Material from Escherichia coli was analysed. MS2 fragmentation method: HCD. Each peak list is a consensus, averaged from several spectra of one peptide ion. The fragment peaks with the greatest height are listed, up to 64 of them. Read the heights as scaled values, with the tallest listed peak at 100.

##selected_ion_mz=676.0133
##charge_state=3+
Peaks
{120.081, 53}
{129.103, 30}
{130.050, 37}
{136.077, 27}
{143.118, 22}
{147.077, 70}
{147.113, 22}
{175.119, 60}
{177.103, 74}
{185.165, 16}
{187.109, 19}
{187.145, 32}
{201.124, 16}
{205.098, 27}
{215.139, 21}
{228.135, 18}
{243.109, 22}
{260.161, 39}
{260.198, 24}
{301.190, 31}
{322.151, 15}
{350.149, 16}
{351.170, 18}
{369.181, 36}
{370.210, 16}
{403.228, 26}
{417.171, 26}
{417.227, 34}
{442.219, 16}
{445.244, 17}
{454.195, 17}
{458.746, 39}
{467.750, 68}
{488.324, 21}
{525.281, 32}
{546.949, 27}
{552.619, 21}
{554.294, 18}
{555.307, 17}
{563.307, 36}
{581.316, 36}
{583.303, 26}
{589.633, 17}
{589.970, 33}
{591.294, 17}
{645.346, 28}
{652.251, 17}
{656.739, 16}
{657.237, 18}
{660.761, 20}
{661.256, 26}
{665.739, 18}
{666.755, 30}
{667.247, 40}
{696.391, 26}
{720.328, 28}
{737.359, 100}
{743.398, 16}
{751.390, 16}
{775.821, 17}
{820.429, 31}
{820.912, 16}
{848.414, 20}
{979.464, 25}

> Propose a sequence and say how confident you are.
{"GFQHLLHTLNQPN[Deamidated]HQLQ": "99%"}

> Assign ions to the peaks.
mz,ion
147.08,y1
260.16,y2
525.28,y4
737.36,y6
369.18,y6^2
979.46,y8
205.10,b2
583.30,b5
696.39,b6
417.23,b7^2
467.75,b8^2
581.32,b10^2
645.35,b11^2
751.39,b13^2
130.05,y1-NH3
370.21,y3-H2O
720.33,y6-NH3
458.75,b8-H2O^2
177.10,a2
555.31,a5
187.15,internal-TL-CO
215.14,internal-TL
228.14,internal-LN
243.11,internal-NQ
350.15,internal-PN[Deamidated]H
591.29,internal-PN[Deamidated]HQL
120.08,imm F

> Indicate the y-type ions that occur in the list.
y1, y2, y4, y6 and y8.

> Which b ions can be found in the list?
b2, b5, b6, b7, b8, b10, b11 and b13.

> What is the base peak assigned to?
m/z: 737.359 | Ion: y6 | Description: the last 6 residues (PNHQLQ), charge 1+

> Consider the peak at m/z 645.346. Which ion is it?
m/z 645.346 corresponds to b11^2, i.e. the first 11 residues (GFQHLLHTLNQ), charge 2+.